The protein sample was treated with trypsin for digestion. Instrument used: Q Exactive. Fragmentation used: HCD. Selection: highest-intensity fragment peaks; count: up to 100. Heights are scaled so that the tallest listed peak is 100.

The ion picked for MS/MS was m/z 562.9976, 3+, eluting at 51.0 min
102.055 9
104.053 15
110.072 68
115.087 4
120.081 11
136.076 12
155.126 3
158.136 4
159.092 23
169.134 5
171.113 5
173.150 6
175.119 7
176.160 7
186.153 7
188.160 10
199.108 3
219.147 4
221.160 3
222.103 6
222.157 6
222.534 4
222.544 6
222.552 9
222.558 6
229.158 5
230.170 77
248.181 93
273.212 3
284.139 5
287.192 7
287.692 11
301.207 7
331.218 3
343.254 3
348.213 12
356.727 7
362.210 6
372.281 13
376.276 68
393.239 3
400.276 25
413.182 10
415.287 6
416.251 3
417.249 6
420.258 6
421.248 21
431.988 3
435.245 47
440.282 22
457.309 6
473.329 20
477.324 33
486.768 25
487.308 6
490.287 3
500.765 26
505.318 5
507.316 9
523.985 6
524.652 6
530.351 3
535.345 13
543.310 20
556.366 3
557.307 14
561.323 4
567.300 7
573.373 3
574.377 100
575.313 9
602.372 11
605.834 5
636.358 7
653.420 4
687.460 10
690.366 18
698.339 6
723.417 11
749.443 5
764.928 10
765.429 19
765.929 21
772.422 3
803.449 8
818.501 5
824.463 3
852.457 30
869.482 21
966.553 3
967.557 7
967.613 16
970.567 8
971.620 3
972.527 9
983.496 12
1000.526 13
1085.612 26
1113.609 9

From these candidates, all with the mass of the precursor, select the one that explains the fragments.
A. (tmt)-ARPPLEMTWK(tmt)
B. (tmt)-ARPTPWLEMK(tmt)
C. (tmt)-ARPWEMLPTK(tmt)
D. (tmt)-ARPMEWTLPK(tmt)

(C)

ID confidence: 99%
What each peak is: 376.28 [y1+] | 477.32 [y2+] | 574.38 [y3+] | 287.69 [y3++] | 687.46 [y4+] | 818.50 [y5+] | 301.21 [b1+] | 457.31 [b2+] | 229.16 [b2++] | 869.48 [b5+] | 435.25 [b5++] | 1000.53 [b6+] | 500.77 [b6++] | 1113.61 [b7+] | 557.31 [b7++] | 605.83 [b8++] | 556.37 [y3-H2O+] | 440.28 [b2-NH3+] | 723.42 [b4-NH3+] | 362.21 [b4-NH3++] | 852.46 [b5-NH3+] | 983.50 [b6-NH3+] | 273.21 [a1+] | 972.53 [a6+] | 1085.61 [a7+] | 413.18 [int(PWE)] | 102.06 [immonium E] | 104.05 [immonium M] | 159.09 [immonium W] | 230.17 [whole tag]